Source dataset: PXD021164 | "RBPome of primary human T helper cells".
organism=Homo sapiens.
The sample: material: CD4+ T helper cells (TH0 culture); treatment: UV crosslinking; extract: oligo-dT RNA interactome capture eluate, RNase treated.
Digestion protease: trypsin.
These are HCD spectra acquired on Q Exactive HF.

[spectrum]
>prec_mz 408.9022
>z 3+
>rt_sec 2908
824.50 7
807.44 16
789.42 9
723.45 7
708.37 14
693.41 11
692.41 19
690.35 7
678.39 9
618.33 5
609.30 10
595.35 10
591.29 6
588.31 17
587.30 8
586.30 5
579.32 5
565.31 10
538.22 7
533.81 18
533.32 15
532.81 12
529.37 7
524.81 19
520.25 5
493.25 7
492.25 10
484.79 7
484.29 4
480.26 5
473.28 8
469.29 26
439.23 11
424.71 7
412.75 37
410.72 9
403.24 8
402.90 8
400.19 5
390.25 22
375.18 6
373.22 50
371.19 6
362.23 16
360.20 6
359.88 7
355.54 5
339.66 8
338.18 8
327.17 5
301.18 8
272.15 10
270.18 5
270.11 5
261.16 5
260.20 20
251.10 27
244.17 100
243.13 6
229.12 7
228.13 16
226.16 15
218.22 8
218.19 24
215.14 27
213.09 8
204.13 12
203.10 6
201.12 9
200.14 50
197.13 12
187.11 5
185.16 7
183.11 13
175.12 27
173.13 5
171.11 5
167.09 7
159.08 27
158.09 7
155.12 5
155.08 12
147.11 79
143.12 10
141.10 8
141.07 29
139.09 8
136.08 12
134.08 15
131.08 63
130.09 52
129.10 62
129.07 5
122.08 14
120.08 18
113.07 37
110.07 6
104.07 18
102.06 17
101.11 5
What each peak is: 147.11 [y1+]; 260.20 [y2+]; 529.37 [y5+]; 723.45 [y6+]; 362.23 [y6++]; 824.50 [y7+]; 412.75 [y7++]; 469.29 [y8++]; 533.81 [y9++]; 159.08 [b2+]; 129.10 [y1-H2O+]; 130.09 [y1-NH3+]; 524.81 [y9-H2O++]; 141.07 [b2-H2O+]; 270.11 [b3-H2O+]; 339.66 [b6-H2O++]; 375.18 [b7-H2O++]; 424.71 [b8-H2O++]; 131.08 [a2+]; 402.90 [precursor-H2O+++]; 270.18 [int. AVV]; 480.26 [int. ITH[Carbamidomethyl]A]; 101.11 [immonium K]; 102.06 [immonium E]; 110.07 [immonium H]; 403.24 [precursor-H2O+++ isotope]
Assignment: GTEITH[Carbamidomethyl]AVVIK
Estimated confidence: 90%
Mods: carbamidomethylation on H6
Theoretical neutral mass: 1223.6874 Da
Precursor error: -2.1 ppm
Explained intensity: 36%
Bonds covered: 7 of 10
Observed mass: 1223.685 Da